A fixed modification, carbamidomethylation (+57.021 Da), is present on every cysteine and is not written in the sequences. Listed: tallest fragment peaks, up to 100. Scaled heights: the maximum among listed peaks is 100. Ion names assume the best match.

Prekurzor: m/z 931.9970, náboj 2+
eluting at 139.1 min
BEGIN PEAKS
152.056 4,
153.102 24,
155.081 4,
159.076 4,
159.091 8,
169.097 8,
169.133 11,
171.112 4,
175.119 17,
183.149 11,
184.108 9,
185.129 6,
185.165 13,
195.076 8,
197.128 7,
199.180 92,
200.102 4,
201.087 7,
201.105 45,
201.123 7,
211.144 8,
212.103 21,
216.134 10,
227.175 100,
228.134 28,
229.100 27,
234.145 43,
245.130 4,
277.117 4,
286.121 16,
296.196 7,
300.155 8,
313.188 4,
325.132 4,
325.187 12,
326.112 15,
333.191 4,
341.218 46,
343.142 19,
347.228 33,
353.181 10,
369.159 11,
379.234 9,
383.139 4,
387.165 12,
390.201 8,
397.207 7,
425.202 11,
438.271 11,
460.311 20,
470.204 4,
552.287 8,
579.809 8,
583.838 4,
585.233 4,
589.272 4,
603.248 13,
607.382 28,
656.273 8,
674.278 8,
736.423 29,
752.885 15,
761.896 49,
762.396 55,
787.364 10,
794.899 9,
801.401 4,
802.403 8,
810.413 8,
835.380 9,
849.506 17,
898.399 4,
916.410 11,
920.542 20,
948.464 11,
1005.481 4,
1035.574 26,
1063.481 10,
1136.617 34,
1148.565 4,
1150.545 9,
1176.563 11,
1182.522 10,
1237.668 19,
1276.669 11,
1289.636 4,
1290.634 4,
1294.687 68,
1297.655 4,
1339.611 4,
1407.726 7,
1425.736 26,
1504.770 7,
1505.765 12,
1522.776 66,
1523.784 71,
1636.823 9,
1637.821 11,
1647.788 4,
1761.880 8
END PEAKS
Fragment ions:
y2: 234.15
y3: 347.23
y4: 460.31
y5: 607.38
y6: 736.42
y7: 849.51
y8: 920.54
y9: 1035.57
y10: 1136.62
y11: 1237.67
y12: 1294.69
y13: 1425.74
y14: 1522.78
y14++: 761.90
y15: 1636.82
b2: 227.18
b3: 341.22
b4: 438.27
y2-H2O: 216.13
y12-H2O: 1276.67
y13-H2O: 1407.73
y14-H2O: 1504.77
y14-NH3: 1505.77
y14-H2O++: 752.89
b5-NH3: 552.29
b8-H2O: 810.41
a2: 199.18
internal GT: 159.08
internal NP-CO: 184.11
internal AI: 185.13
internal PM-CO: 201.11
internal LS: 201.12
internal NP: 212.10
internal LN: 228.13
internal PM: 229.10
internal EF: 277.12
internal PMG: 286.12
internal DAI: 300.16
internal LNP: 325.19
internal NPM: 343.14
internal IEF: 390.20
internal PMGTTD: 603.25
y14++ isotope: 762.40
y14 isotope: 1523.78
y15 isotope: 1637.82
Possible sequences:
1) ILNPMGTTDAIEFLLSK [almost certain]
Mods: none
Share of listed intensity explained: 74%
Cleavages seen: 14 of 16
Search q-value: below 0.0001
From protein: Transcription termination factor Rho (rho, Q5LLM8)
Precursor neutral mass: 1861.979 Da
Order taken from the database: S16-K17

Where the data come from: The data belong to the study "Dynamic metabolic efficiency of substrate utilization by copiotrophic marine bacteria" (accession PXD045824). Species listed for the study: Alteromonas macleodii and Ruegeria pomeroyi DSS-3. Sample details: strain: DSS-3; material: cells; medium: glucose + acetate. Enzyme used for proteolysis: trypsin. Note that the instrument was Orbitrap Fusion.